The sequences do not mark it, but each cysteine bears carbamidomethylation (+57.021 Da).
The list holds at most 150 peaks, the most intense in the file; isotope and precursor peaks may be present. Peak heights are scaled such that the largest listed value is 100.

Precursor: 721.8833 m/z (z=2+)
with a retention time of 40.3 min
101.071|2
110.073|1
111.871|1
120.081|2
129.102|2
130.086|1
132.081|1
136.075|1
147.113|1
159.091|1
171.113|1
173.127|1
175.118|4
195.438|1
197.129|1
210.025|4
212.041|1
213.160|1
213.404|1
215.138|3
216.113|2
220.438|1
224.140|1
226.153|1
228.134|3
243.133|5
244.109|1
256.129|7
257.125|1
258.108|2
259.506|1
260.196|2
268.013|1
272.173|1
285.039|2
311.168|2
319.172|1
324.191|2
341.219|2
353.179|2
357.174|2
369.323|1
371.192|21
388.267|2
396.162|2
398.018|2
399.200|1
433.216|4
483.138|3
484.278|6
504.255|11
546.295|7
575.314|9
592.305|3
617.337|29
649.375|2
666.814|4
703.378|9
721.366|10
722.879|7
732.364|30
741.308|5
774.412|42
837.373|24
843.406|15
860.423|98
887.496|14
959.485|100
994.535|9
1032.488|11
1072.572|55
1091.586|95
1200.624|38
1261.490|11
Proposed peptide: LEQLVQDLANSGR, probability 99%
Formula: C60H103N19O22; Theoretical neutral mass: 1441.7525 Da; Share of listed intensity explained: 58%; Cleavages seen: 10 of 12; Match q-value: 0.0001; Protein's organism: Chlamydomonas reinhardtii
Labelled peaks: imm(Q) (101.071), y1 (175.118), internal-LV (213.160), a2 (215.138), internal-VQ (228.134), b2 (243.133), internal-EQ (258.108), y3 (319.172), internal-QLV (341.219), b3-H2O (353.179), internal-QDL (357.174), b3 (371.192), y4 (433.216), b4 (484.278), y5 (504.255), y11-NH3++ (592.305), y6 (617.337), y7 (732.364), y8-NH3 (843.406), y8 (860.423), y9 (959.485), y10 (1072.572), y11 (1200.624)

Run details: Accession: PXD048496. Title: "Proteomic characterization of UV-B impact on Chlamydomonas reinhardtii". The analysed material came from Chlamydomonas reinhardtii. Sample details: material: cells, membrane-enriched pellet; treatment: control (UV-B blocked); time: 16 h; medium: High Salt Medium. Proteins were proteolysed with trypsin. These spectra were measured on Q Exactive HF.